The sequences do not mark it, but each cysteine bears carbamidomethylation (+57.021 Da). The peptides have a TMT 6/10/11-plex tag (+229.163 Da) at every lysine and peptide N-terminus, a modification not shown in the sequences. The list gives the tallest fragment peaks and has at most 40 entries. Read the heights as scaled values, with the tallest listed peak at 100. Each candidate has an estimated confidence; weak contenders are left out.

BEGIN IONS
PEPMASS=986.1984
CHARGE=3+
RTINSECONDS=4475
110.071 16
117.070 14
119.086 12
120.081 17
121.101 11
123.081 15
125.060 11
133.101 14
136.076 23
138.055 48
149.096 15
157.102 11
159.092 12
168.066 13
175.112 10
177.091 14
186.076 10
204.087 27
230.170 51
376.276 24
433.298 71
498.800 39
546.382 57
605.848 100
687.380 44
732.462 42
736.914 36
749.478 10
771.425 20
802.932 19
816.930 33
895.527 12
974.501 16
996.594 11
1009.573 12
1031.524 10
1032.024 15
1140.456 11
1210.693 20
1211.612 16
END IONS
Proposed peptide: FFKDVDYVCISDNYWLGK (confident)
PTMs: only the fixed ones; Calculated mass: 2955.5449 Da; Bond coverage: 11 of 17; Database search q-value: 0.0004; Organism: Mus musculus
Peak labels: {"120.081": "F immonium", "136.076": "Y immonium", "159.092": "W immonium", "230.170": "tag ion", "376.276": "y1", "433.298": "y2", "498.800": "b4++", "546.382": "y3", "605.848": "b6++", "687.380": "b7++", "732.462": "y4", "736.914": "b8++", "816.930": "b9++", "895.527": "y5", "974.501": "b12++", "996.594": "b4", "1009.573": "y6", "1031.524": "b13++", "1032.024": "b13++ isotope", "1210.693": "b6"}

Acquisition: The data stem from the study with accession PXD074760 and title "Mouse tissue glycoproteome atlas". The sample under study is from Mus musculus. Sample details: strain: C57BL/6N; material: small intestine; extract: glycopeptide enriched (ZIC-HILIC); sex: 5 male and 5 female mice plus pooled reference in one TMT set. Cleaved with trypsin. Spectra from Orbitrap Exploris 240, fragmentation method HCD.